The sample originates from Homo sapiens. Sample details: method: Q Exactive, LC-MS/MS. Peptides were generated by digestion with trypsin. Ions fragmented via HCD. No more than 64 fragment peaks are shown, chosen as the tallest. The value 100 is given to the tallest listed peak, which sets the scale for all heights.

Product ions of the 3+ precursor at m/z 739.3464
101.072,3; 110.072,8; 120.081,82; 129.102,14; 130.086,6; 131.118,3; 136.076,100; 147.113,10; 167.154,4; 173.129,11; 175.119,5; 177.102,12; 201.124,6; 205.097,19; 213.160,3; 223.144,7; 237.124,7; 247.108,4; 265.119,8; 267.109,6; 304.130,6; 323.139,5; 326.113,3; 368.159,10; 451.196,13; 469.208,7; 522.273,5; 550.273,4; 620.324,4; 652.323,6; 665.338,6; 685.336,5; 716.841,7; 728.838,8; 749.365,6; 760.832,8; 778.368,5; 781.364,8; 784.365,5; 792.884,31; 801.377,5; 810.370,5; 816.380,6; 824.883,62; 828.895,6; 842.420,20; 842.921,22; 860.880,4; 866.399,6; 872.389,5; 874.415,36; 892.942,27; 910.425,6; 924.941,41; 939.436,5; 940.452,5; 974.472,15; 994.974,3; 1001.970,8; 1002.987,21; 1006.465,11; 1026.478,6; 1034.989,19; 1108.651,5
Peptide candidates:
1. FGYTVSEENYM(ox)C(cam)RRFLK [high, 99%]
Mods: oxidation on M11 and carbamidomethylation on C12 | Elemental formula: C98H146N26O29S2 | Precursor mass error: -0.8 ppm | Matched intensity: 79% | Organism: Homo sapiens | Precursor neutral mass: 2215.017 Da | Residues whose order the peaks leave open: N9-L16
Marked peaks: [(147.113, "y1"), (652.323, "y9++"), (716.841, "y10++"), (781.364, "y11++"), (824.883, "y12++"), (874.415, "y13++"), (924.941, "y14++"), (1006.465, "y15++"), (1034.989, "y16++"), (205.097, "b2"), (368.159, "b3"), (469.208, "b4"), (129.102, "y1-H2O"), (130.086, "y1-NH3"), (620.324, "y9-CH4SO++"), (749.365, "y11-CH4SO++"), (792.884, "y12-CH4SO++"), (842.420, "y13-CH4SO++"), (892.942, "y14-CH4SO++"), (974.472, "y15-CH4SO++"), (1002.987, "y16-CH4SO++"), (451.196, "b4-H2O"), (177.102, "a2"), (173.129, "internal TV-CO"), (201.124, "internal TV"), (237.124, "internal YT-CO"), (247.108, "internal YT-H2O"), (265.119, "internal YT"), (120.081, "immonium F"), (136.076, "immonium Y"), (842.921, "y13-CH4SO++ M+1")]